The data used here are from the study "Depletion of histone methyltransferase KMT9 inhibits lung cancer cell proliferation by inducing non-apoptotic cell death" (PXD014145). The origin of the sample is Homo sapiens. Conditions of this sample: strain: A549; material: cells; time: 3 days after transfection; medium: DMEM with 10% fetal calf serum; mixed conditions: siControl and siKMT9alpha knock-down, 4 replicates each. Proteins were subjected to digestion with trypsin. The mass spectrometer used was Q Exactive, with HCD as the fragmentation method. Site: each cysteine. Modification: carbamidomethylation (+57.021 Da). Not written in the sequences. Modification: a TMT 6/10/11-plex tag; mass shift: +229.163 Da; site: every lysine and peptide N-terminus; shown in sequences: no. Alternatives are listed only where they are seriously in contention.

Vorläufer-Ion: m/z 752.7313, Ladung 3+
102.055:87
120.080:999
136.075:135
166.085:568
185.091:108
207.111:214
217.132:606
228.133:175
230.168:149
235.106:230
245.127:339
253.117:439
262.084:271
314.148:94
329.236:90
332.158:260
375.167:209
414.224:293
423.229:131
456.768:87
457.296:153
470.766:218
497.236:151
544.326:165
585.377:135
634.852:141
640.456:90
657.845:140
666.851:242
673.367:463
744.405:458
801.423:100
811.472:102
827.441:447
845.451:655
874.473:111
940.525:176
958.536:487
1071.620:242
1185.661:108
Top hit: VGASEATLLNM(ox)LNISPFSF [0.99]
Mods: oxidation on M11; Calculated monoisotopic mass: 2255.1711 Da; Precursor error: +0.4 ppm; Matched intensity: 79%; Bonds covered: 12 of 18; Specificity: one end was not made by the enzyme
Assigned peaks:
- y1, 166.09
- y2, 253.12
- y4, 497.24
- b1, 329.24
- b3, 457.30
- b4, 544.33
- b5, 673.37
- b6, 744.41
- b7, 845.45
- b8, 958.54
- b9, 1071.62
- b10, 1185.66
- y2-H2O, 235.11
- b7-H2O, 827.44
- b8-H2O, 940.53
- internal SP, 185.09
- internal PF-CO, 217.13
- internal LN, 228.13
- internal PF, 245.13
- internal NM(ox), 262.08
- internal SPF-H2O, 314.15
- internal SPF, 332.16
- internal LNM(ox), 375.17
- Imm-E, 102.06
- Imm-F, 120.08
- cleaved tag, 230.17